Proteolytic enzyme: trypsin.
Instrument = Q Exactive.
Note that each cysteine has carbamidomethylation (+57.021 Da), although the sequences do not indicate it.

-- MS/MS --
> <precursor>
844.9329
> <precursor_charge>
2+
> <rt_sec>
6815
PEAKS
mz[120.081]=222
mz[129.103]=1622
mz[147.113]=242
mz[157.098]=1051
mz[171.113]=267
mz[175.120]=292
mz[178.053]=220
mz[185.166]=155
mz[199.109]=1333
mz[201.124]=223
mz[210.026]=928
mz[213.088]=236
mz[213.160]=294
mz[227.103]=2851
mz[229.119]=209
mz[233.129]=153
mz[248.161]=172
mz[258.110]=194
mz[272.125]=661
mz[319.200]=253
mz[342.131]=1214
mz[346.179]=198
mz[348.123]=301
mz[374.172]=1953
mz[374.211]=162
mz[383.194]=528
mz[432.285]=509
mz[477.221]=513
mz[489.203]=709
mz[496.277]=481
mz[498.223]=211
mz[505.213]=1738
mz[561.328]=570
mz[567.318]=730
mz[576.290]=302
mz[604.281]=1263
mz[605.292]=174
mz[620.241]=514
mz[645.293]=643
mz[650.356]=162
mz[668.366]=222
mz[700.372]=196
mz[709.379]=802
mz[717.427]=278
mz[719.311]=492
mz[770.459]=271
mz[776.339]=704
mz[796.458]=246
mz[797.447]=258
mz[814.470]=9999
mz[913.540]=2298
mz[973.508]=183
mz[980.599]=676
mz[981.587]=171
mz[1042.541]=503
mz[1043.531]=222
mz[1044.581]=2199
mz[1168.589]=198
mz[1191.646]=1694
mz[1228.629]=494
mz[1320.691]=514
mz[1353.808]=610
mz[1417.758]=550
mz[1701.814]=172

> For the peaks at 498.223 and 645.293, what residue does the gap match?
The difference is 147.070, which corresponds to phenylalanine (F), residue mass 147.068.

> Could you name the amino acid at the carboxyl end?
K, that is, lysine.

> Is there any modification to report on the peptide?
Modifications to report: none.

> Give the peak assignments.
{"120.081": "Imm-F", "129.103": "a2", "147.113": "y1", "157.098": "b2", "199.109": "int. PE-CO", "201.124": "int. VE-CO", "213.088": "int. DP", "227.103": "int. PE", "229.119": "int. VE", "248.161": "y2", "272.125": "b3", "319.200": "y3", "342.131": "int. DPE", "374.172": "int. PEF", "383.194": "int. PGVE", "432.285": "y4", "489.203": "int. DPEF", "496.277": "int. PGVEL", "498.223": "b5", "505.213": "int. PEFM", "561.328": "y5", "567.318": "int. PGVELA", "604.281": "int. PEFMV", "645.293": "b6", "700.372": "y13-H2O^2", "709.379": "y13^2", "717.427": "y7", "776.339": "b7", "796.458": "y8-H2O", "797.447": "y8-NH3", "814.470": "y8", "913.540": "y9", "1044.581": "y10", "1191.646": "y11", "1320.691": "y12", "1417.758": "y13"}

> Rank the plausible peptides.
GVDPEFMVPGVELATK (confidence 0.99)